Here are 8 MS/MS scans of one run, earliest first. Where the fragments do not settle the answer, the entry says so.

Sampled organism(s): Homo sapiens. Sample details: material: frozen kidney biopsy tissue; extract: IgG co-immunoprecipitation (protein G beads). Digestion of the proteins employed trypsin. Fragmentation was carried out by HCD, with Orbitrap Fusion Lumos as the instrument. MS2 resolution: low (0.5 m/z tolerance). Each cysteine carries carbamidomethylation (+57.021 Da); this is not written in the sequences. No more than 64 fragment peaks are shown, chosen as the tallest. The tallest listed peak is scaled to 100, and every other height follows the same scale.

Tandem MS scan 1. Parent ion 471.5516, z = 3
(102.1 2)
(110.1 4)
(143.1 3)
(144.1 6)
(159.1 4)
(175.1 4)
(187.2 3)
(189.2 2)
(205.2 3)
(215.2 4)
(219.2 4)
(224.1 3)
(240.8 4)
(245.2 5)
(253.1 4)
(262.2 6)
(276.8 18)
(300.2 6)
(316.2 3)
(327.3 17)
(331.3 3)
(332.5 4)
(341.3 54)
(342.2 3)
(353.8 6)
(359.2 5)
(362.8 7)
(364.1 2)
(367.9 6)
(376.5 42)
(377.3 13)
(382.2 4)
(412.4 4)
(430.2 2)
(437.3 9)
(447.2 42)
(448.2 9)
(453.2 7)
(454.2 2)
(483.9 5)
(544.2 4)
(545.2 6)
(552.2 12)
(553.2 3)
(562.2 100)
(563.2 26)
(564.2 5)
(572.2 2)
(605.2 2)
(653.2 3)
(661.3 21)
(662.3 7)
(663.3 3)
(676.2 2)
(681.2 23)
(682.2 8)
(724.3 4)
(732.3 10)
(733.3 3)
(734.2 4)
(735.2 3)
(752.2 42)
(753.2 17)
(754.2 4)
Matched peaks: -
Best candidate: no peptide assigned

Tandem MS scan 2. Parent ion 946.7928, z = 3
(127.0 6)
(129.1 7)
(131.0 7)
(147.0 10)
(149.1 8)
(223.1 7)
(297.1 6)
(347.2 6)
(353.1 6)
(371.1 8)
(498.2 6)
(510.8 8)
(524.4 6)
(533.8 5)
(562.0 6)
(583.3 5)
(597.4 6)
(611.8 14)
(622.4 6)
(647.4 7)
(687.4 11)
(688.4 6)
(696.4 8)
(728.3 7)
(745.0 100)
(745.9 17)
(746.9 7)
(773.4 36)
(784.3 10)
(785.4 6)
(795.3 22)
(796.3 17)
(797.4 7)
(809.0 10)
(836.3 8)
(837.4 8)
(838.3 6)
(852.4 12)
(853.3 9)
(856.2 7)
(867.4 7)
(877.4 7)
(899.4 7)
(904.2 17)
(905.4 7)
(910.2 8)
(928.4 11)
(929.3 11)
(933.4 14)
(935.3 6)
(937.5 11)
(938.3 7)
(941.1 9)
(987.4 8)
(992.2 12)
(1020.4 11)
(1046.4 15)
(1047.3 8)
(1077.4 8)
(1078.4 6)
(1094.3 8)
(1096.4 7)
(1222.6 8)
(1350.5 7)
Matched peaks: 147.0 is y1 +K; 795.3 is y8; 852.4 is y9 +G; 510.8 is y11++ +PA; 1077.4 is y12 +G; 696.4 is y16++; 745.0 is y17++ +P; 773.4 is y18++ +G; 809.0 is y19++ +A; 992.2 is y23++; 904.2 is y31+++; 856.2 is b10; 533.8 is b12++ +PP(ox); 1222.6 is b14 +GV; 647.4 is b15++ +A; 1350.5 is b16 +G; 910.2 is b22++; 687.4 is y16-H2O++; 935.3 is b11-H2O; 611.8 is b14++ or y14++; 1020.4 is y11 or y24++; 1078.4 is y12 iso1
Best candidate: GAP(ox)GEKGEGGPP(ox)GVAGPP(ox)GGSGPAGPP(ox)GPQGVK (unlikely)

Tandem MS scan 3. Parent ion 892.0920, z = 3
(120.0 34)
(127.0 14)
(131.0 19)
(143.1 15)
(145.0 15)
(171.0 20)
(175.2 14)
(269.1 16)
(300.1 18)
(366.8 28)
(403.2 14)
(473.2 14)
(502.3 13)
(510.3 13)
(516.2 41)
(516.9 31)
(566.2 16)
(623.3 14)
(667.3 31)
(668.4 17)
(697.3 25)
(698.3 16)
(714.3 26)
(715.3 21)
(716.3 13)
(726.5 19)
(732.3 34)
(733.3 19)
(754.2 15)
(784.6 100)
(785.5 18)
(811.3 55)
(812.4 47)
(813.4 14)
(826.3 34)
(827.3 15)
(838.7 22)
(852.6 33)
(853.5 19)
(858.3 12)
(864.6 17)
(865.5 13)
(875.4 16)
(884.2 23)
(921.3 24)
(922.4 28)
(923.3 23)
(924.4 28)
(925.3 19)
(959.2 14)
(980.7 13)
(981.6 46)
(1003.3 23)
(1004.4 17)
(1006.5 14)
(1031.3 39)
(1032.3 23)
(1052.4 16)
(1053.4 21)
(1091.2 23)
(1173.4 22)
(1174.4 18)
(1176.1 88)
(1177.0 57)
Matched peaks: 175.2 is y1 +R; 667.3 is y7; 754.2 is y8 +S; 811.3 is y9 +G; 1052.4 is y12 +GAI; 852.6 is y19++; 473.2 is b5; 714.3 is b8 +P(ox)GA; 697.3 is b8-NH3; 924.4 is y10 or y21++; 120.0 is Imm-F; 668.4 is y7 iso1
Best candidate: GFPGNP(ox)GAP(ox)GSP(ox)GPAGQQGAIGSP(ox)GPAGPR (unlikely)

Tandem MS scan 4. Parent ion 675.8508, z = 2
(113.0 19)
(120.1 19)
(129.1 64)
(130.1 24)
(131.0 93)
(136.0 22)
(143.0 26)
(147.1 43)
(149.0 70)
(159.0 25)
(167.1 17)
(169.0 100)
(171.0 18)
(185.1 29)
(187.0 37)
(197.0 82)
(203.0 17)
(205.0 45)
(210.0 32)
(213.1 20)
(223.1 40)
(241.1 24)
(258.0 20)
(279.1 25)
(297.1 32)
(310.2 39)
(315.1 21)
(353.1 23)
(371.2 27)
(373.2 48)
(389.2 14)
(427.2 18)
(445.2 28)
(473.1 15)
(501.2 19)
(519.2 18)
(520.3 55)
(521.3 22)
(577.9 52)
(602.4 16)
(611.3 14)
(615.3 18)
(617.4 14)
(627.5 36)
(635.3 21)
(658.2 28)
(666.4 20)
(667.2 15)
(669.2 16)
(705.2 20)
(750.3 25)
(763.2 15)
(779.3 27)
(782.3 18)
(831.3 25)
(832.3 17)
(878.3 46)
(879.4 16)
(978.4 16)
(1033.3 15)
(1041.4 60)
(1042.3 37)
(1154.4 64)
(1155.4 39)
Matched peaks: 147.1 is y1 +K; 373.2 is y3 +PE; 520.3 is y4 +F; 635.3 is y5 +D; 750.3 is y6 +D; 878.3 is y7 +K; 1041.4 is y8 +Y; 1154.4 is y9 +L; 577.9 is y9++; 627.5 is y10++ +V; 197.0 is b2 +PV; 310.2 is b3 +L; 473.1 is b4 +Y; 831.3 is b7 +KDD; 978.4 is b8 +F; 129.1 is y1-H2O; 258.0 is y2-H2O; 169.0 is a2; 445.2 is a4; 120.1 is Imm-F; 136.0 is Imm-Y; 521.3 is y4 iso1; 832.3 is b7 iso1; 879.4 is y7 iso1; 1042.3 is y8 iso1; 1155.4 is y9 iso1
Best candidate: PVLYKDDFPEK (confident)
Bonds covered: 9 of 10; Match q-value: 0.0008; Source protein: Exostosin-2 (EXT2, Q93063); Peptide ends: one end was not made by the enzyme

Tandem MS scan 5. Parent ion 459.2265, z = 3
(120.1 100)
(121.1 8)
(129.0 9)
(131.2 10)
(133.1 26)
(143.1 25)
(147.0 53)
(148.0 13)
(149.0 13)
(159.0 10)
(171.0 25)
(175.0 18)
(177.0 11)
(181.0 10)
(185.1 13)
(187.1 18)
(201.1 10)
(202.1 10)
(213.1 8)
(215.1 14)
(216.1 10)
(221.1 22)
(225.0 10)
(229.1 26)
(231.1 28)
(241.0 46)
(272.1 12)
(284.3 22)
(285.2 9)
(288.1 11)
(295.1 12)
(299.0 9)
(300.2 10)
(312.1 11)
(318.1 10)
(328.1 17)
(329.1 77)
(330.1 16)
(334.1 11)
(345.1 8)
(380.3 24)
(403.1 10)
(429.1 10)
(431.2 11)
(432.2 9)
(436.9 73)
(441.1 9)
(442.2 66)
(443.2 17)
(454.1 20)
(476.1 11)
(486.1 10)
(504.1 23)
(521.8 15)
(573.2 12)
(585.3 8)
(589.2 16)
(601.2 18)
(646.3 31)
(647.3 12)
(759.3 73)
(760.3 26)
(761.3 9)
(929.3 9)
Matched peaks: 175.0 is y1 +R; 272.1 is y2 +P; 329.1 is y3 +G; 442.2 is y4 +I; 589.2 is y5 +F; 295.1 is y5++; 646.3 is y6 +G; 759.3 is y7 +P(ox); 380.3 is y7++; 436.9 is y8++ +P(ox); 929.3 is y9 +G; 521.8 is y10++ +P(ox); 187.1 is b2 +EG; 334.1 is b3 +F; 504.1 is b5 +P(ox)G; 601.2 is b12++; 312.1 is y3-NH3; 429.1 is b4-H2O; 300.2 is b6-H2O++; 159.0 is a2; 476.1 is a5; 120.1 is Imm-F; 443.2 is y4 iso1; 647.3 is y6 iso1; 760.3 is y7 iso1
Best candidate: EGFP(ox)GP(ox)P(ox)GFIGPR (likely)

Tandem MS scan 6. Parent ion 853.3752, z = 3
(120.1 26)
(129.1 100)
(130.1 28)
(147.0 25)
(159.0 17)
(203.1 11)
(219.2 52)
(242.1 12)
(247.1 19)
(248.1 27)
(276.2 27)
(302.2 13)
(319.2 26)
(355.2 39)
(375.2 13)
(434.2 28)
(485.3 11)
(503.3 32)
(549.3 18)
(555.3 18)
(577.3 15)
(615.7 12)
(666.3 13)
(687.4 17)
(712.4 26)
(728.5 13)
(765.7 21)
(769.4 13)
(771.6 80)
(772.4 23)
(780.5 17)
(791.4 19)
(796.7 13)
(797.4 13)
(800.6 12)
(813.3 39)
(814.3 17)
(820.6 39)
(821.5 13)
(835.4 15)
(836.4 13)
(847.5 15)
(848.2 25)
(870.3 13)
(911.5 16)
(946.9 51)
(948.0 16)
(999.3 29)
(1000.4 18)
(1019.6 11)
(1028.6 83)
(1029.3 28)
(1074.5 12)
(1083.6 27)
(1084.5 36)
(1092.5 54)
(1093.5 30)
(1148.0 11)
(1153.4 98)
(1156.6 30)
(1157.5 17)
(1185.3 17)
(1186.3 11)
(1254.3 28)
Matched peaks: 147.0 is y1 +K; 248.1 is y2 +T; 319.2 is y3 +A; 434.2 is y4 +D; 549.3 is y5 +D; 712.4 is y6 +Y; 813.3 is y7 +T; 999.3 is y8 +W; 911.5 is y16++; 946.9 is y17++ +A; 1028.6 is y18++ +Y; 1092.5 is y19++ +Q; 1156.6 is y20++ +K; 820.6 is y21+++ +F; 247.1 is b2 +VF; 375.2 is b3 +K; 503.3 is b4 +Q; 666.3 is b5 +Y; 687.4 is b12++; 780.5 is b14++ +GE; 129.1 is y1-H2O; 302.2 is y3-NH3; 1019.6 is y18-H2O++; 1083.6 is y19-H2O++; 485.3 is b4-H2O; 1084.5 is b9-H2O; 219.2 is a2; 1074.5 is a9; 771.6 is y20+++ or b14-H2O++; 847.5 is prec-H2O+++; 120.1 is Imm-F; 159.0 is Imm-W; 814.3 is y7 iso1; 1000.4 is y8 iso1
Best candidate: VFKQYANDNGVDGEWTYDDATK + a sodium ion in place of a proton (+21.982 Da) (site open) (probable)
Source protein: Immunoglobulin G-binding protein G (spg, P06654)

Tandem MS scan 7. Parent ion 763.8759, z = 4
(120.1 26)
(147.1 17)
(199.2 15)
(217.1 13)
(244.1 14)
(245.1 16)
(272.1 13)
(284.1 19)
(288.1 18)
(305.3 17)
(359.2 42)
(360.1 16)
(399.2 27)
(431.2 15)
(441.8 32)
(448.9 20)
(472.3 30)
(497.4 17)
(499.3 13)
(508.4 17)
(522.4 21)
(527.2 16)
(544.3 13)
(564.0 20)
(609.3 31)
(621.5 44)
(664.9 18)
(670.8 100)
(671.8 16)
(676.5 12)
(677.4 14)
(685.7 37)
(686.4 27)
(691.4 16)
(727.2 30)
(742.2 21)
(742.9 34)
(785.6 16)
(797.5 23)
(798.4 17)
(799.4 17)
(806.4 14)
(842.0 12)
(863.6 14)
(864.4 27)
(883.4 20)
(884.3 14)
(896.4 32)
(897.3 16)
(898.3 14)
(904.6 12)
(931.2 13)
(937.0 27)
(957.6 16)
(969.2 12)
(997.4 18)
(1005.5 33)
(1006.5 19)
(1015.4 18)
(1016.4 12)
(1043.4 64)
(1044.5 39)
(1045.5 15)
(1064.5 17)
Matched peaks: 272.1 is y2 +PR; 359.2 is y3 +S; 472.3 is y4 +I; 609.3 is y5 +H; 305.3 is y5++; 441.8 is y8++ +SSV; 997.4 is y9 +D; 499.3 is y9++; 564.0 is y10++ +E; 621.5 is y11++ +N(deam); 685.7 is y12++ +E; 742.2 is y13++ +L; 806.4 is y14++ +Q; 1005.5 is y17++ +PWD; 670.8 is y17+++; 937.0 is y24+++; 245.1 is b2 +FP; 431.2 is b4 +DA; 544.3 is b5 +L; 399.2 is b7++ +RP; 1043.4 is b9 +FV; 522.4 is b9++; 785.6 is b13++; 842.0 is b14++ +L; 691.4 is y6-NH3; 217.1 is a2; 797.5 is b7 or y14-H2O++; 120.1 is Imm-F; 1044.5 is b9 iso1
Best candidate: FPDALRPFVPWDQLEN(deam)EDSSVHISPR (probable)
Bonds covered: 16 of 25; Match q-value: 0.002; Source protein: Exostosin-1 (EXT1, Q16394)

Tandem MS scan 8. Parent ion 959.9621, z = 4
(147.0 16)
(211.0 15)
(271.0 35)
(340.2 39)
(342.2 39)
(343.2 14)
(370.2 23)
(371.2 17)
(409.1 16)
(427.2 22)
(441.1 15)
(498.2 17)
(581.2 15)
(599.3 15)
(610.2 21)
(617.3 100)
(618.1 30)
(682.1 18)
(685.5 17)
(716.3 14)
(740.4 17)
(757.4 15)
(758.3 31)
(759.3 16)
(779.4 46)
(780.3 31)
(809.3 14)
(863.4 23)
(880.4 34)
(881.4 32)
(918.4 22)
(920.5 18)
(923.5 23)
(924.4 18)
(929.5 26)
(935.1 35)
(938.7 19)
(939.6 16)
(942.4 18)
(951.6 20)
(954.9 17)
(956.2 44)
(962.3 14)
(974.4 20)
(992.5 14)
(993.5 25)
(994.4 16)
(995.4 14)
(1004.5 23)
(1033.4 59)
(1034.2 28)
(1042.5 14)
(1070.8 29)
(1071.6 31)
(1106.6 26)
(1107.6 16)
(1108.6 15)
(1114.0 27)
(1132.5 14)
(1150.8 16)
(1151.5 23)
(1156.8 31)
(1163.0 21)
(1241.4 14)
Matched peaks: 147.0 is y1 +K; 758.3 is y8; 918.4 is y9 +C; 1132.5 is y11 +TL; 935.1 is y17++; 1106.6 is y20++ +ETL; 1163.0 is y21++ +L; 923.5 is y25+++; 1114.0 is y30+++; 1156.8 is y31+++ +Q; 271.0 is b3 +VGN; 370.2 is b4 +V; 498.2 is b5 +Q; 740.4 is b7 +EL; 610.2 is b6-NH3; 599.3 is a6; 759.3 is y8 iso1
Best candidate: VGNVQELSELSEQVLETLHDAM(ox)HETLCPGVTDAAK (likely)